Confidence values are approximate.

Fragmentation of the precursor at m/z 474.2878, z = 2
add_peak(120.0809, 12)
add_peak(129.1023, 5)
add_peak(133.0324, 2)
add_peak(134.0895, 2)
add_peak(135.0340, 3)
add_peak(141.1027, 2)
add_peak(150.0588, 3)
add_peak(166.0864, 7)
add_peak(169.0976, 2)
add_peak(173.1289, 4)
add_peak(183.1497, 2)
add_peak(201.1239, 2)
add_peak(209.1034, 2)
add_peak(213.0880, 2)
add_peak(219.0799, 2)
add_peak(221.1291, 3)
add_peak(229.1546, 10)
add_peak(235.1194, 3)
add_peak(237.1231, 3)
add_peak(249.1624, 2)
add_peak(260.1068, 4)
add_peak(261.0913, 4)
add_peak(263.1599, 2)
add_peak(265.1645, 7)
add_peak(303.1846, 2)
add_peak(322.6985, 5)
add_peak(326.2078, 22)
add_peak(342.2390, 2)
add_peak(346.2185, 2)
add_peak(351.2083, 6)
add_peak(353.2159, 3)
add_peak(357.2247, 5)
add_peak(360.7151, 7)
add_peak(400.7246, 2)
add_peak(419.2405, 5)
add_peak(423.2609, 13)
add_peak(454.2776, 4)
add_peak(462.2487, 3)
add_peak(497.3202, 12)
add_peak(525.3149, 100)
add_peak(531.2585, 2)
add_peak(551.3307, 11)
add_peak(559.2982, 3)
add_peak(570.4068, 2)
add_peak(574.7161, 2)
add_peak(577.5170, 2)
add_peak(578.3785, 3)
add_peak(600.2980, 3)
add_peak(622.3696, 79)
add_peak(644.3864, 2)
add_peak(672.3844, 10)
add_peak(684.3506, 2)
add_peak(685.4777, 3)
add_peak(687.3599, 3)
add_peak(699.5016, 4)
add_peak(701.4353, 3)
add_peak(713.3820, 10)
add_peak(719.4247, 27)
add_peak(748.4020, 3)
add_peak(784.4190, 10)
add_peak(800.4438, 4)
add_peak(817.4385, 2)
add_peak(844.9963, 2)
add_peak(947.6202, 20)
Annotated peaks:
internal-PA-CO 141.1027
internal-PA 169.0976
a2 173.1289
b2 201.1239
y2 229.1546
b5++ 263.1599
y3 326.2078
b7-H2O++ 351.2083
b3 357.2247
y4 423.2609
b4 454.2776
a5 497.3202
b5 525.3149
b6 622.3696
b7 719.4247
Best match: SLRPAPPPI, probability 0.99
Modified residues: none
Calculated monoisotopic mass: 946.5600 Da
Error: +1.1 ppm
Explained intensity: 59%
Backbone bonds with an ion: 6 of 8
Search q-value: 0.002
Another precursor seems to contribute: LPHAPGVQM/2 at m/z 475.25, with y1 150.0588, b4 419.2405, y5 531.2585, b7 672.3844, b8 800.4438

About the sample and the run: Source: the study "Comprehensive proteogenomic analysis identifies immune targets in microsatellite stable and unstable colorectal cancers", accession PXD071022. The sample material stems from Homo sapiens. Recorded for this sample: material: primary tumor tissue (colon); clinical group: colorectal adenocarcinoma; extract: HLA class I peptides (W6/32 immunoprecipitation). Measurement was carried out with no protease digestion. Mass spectrometer used: Orbitrap Ascend.